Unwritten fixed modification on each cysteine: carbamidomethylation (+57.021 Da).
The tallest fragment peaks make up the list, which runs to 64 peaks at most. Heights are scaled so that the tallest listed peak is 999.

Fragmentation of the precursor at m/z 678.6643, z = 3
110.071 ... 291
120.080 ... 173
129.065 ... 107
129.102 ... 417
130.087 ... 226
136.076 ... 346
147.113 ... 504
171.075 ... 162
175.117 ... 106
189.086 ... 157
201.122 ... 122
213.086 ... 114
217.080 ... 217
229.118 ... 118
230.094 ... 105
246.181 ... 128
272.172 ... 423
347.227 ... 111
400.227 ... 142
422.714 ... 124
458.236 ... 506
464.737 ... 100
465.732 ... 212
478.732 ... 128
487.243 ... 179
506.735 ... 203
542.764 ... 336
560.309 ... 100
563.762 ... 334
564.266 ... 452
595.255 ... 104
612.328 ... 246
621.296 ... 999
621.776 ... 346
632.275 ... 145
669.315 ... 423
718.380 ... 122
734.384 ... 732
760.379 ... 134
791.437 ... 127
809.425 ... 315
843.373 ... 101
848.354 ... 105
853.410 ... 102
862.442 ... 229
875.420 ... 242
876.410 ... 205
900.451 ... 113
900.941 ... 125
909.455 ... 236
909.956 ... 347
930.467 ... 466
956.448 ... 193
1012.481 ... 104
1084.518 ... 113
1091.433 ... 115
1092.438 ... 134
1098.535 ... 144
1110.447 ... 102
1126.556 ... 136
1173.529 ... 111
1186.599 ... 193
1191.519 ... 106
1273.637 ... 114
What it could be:
- TDPFYHSPGGLQLYGEPR - very high
Modifications: none
Calculated monoisotopic mass: 2032.9643 Da
Precursor error: +3.3 ppm
Share of listed intensity explained: 39%
Bonds covered: 9 of 17
Neutral mass: 2032.971 Da
Order not shown by the fragments: T1-D2, P3-H6, P8-L11, G15-E16
Identified fragments:
110.07  imm H
120.08  imm F
136.08  imm Y
175.12  y1
189.09  a2
217.08  b2
272.17  y2
422.71  y7-H2O(2+)
458.24  y4
621.30  y5
734.38  y6
848.35  b7
862.44  y7
900.45  y16-H2O(2+)
900.94  y16-NH3(2+)
909.46  y16(2+)
909.96  y16(2+)+i
1186.60  y11
1273.64  y12

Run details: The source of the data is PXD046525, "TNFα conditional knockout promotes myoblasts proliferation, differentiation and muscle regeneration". Sample source (organism): Mus musculus. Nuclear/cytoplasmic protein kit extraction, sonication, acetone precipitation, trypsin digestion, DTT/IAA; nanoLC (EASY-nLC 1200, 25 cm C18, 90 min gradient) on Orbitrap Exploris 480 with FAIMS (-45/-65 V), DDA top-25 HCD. Experimental condition: material: primary myoblasts; genotype: floxed control (Tnf flox); time: 2 days differentiation; extract: cytoplasmic protein fraction. Enzyme: trypsin. Acquisition details: instrument Orbitrap Exploris 480, fragmentation HCD.